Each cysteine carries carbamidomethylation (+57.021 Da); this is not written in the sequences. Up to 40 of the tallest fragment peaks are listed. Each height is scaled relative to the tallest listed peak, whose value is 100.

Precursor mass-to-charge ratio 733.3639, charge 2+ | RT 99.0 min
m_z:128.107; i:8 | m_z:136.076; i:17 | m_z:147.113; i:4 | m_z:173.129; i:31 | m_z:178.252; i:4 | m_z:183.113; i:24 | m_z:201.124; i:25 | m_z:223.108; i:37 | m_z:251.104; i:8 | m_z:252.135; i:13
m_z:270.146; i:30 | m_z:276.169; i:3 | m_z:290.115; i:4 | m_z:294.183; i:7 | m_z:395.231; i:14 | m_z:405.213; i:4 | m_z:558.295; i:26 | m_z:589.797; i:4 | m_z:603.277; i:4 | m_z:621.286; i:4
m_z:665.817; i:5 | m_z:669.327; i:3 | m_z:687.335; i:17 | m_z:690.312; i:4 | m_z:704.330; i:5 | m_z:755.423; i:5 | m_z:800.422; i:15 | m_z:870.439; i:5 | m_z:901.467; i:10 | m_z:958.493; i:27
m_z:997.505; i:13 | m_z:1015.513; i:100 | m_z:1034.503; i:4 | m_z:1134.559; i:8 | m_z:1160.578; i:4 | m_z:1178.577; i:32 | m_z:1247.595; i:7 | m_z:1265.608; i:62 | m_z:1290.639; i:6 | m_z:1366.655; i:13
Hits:
1) VTSYGGTLEYTFK, probability 0.99
Modifications: none
Monoisotopic mass: 1464.7137 Da
Backbone bonds with an ion: 12 of 12
From protein: Basement membrane proteoglycan (unc-52, Q06561)
Location: 802-814
Species: Caenorhabditis elegans
Neutral mass: 1464.713 Da
Fragment matches:
136.076: imm(Y)
147.113: y1
173.129: a2
183.113: b2-H2O
201.124: b2
223.108: int SY-CO
251.104: int SY
270.146: b3-H2O
276.169: y2-H2O
294.183: y2
395.231: y3
558.295: y4
589.797: y10 2+
669.327: y5-H2O
687.335: y5
800.422: y6
901.467: y7
958.493: y8
997.505: y9-H2O
1015.513: y9
1178.577: y10
1247.595: y11-H2O
1265.608: y11
1366.655: y12

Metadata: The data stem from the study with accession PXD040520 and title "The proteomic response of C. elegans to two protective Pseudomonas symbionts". The sample under study is from Caenorhabditis elegans. Conditions of this sample: material: whole body; genotype: wild type; treatment: Escherichia coli OP50 (control); time: 12 h post L4 (young adult); medium: peptone-free medium plates. Digested with trypsin. Fragmentation: HCD; instrument: Orbitrap Fusion Lumos.